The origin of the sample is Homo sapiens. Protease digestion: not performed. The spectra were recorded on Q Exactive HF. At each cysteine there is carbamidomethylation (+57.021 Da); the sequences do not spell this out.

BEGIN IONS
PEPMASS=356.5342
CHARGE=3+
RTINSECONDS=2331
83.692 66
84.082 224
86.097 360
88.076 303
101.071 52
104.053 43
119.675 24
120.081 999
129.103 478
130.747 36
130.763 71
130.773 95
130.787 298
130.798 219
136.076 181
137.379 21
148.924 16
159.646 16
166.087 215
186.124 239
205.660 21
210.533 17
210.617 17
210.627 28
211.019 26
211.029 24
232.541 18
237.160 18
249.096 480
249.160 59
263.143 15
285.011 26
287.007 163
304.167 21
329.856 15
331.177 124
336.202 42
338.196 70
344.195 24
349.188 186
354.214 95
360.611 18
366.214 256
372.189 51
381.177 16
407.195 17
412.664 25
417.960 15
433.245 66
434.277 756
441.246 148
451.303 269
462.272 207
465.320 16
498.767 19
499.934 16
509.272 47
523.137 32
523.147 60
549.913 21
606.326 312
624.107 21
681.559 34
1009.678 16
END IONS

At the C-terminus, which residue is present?
The residue is phenylalanine (F).

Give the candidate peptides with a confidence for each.
GKYIPKQSF (confident, 99%)

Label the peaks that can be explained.
166.087 -> y1, 381.177 -> y3, 509.272 -> y4, 606.326 -> y5, 186.124 -> b2, 349.188 -> b3, 462.272 -> b4, 331.177 -> b3-H2O, 434.277 -> a4, 344.195 -> internal KQS, 354.214 -> internal PKQ, 441.246 -> internal PKQS, 84.082 -> Imm-K-NH3, 86.097 -> Imm-L/I, 101.071 -> Imm-Q, 120.081 -> Imm-F, 136.076 -> Imm-Y

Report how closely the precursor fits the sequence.
We calculate m/z 356.5343, so the error is -0.3 ppm.

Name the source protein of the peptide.
ER membrane protein complex subunit 3 (EMC3, Q9P0I2), residues 65 to 73.

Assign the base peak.
The peak at m/z 120.081 is the ion Imm-F, which here means the immonium ion of phenylalanine.

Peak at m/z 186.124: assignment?
mz=186.124; ion=b2; description=the first 2 residues (GK), charge 1+